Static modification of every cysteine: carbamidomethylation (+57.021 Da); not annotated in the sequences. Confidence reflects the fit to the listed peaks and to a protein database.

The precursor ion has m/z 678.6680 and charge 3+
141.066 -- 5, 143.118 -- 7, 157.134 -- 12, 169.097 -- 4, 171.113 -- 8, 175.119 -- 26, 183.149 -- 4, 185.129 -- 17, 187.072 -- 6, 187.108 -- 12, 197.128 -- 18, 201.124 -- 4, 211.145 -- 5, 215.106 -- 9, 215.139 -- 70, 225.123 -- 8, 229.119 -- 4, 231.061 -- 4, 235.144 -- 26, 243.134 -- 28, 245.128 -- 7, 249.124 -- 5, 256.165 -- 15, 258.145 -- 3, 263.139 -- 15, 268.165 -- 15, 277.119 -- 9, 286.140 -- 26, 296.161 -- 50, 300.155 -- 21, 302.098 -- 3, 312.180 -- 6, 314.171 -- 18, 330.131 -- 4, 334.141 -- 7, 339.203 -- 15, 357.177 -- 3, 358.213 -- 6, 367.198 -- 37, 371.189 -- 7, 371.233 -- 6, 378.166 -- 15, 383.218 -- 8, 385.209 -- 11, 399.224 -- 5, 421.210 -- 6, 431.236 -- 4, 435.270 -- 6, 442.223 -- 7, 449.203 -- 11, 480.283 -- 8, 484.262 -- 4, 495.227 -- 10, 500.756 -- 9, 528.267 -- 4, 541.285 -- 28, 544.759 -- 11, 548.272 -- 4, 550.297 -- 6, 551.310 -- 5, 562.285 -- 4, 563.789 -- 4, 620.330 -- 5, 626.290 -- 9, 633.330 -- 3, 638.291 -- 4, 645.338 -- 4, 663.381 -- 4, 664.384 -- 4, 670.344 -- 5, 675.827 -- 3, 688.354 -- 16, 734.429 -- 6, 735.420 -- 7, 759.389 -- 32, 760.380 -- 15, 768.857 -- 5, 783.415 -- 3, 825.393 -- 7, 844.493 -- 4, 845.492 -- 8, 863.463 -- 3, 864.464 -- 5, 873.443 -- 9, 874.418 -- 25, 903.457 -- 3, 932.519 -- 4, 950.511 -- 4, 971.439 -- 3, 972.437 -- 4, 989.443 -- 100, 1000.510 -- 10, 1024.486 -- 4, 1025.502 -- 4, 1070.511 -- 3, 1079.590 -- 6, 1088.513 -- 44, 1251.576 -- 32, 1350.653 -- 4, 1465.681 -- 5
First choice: ELAALADVYVN[+0.9840]DAFGTAHR
Reliability: secure
Modifications: deamidation on N11; Elemental formula: C90H136N24O30; Intensity explained: 71%; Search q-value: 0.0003; Taxon: Myxococcus xanthus; Neutral mass: 2032.982 Da; Stretches of unproven order: E1-L2
What each peak is:
internal LA-28: 157.134
y1: 175.119
internal LA: 185.129
internal AD: 187.072
a2: 215.139
b2-18: 225.123
internal N[+0.9840]D: 231.061
internal VY-28: 235.144
b2: 243.134
internal LAA: 256.165
internal VY: 263.139
internal ADV: 286.140
b3-18: 296.161
internal LAD: 300.155
internal N[+0.9840]DA: 302.098
y2: 312.180
b3: 314.171
internal VN[+0.9840]D: 330.131
internal DAF: 334.141
b4-18: 367.198
y7-18^2: 371.189
internal DVY: 378.166
y3: 383.218
b4: 385.209
internal LADV: 399.224
internal ADVY: 449.203
b5-18: 480.283
y4: 484.262
y9^2: 495.227
y5: 541.285
y10^2: 544.759
y11^2: 626.290
y6-18: 670.344
y12^2: 675.827
y6: 688.354
y7: 759.389
y14^2: 768.857
y15^2: 825.393
y8: 874.418
y9-18: 971.439
y9: 989.443
y10-18: 1070.511
y10: 1088.513
y11: 1251.576
y12: 1350.653
y13: 1465.681

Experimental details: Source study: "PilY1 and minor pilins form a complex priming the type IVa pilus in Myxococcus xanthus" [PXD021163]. This sample is of Myxococcus xanthus DK 1622 origin. Conditions of this sample: strain: DK1622 derivative. Proteins were digested with trypsin. Source instrument: Q Exactive.